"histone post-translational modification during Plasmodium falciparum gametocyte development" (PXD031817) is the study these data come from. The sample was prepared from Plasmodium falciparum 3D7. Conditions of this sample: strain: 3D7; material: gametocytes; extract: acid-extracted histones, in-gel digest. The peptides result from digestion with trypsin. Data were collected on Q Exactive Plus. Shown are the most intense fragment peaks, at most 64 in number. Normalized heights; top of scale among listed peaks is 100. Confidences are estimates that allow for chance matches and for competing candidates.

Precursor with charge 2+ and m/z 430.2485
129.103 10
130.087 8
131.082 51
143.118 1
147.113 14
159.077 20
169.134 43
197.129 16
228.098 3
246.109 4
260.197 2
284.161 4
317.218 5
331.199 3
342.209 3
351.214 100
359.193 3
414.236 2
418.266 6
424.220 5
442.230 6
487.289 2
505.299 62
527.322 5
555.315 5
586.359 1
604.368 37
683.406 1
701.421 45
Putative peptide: SAPVSTGIK (confident, 99%)
Modified residues: none | Chemical formula: C37H66N10O13 | Precursor error: +1.6 ppm | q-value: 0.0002 | Neutral mass: 858.482 Da | Order not fixed by the main ion series: S1-A2
Peak annotations:
129.103 10 y1-H2O
130.087 8 y1-NH3
131.082 51 a2
143.118 1 unknown
147.113 14 y1
159.077 20 b2
169.134 43 internal PV-CO
197.129 16 internal PV
228.098 3 internal STG-H2O
246.109 4 internal STG
260.197 2 y2
284.161 4 internal PVS
317.218 5 y3
331.199 3 unknown
342.209 3 y7-H2O++
351.214 100 y7++
359.193 3 internal STGI
414.236 2 a5
418.266 6 y4
424.220 5 b5-H2O
442.230 6 b5
487.289 2 y5-H2O
505.299 62 y5
527.322 5 unknown
555.315 5 internal PVSTGI
586.359 1 y6-H2O
604.368 37 y6
683.406 1 y7-H2O
701.421 45 y7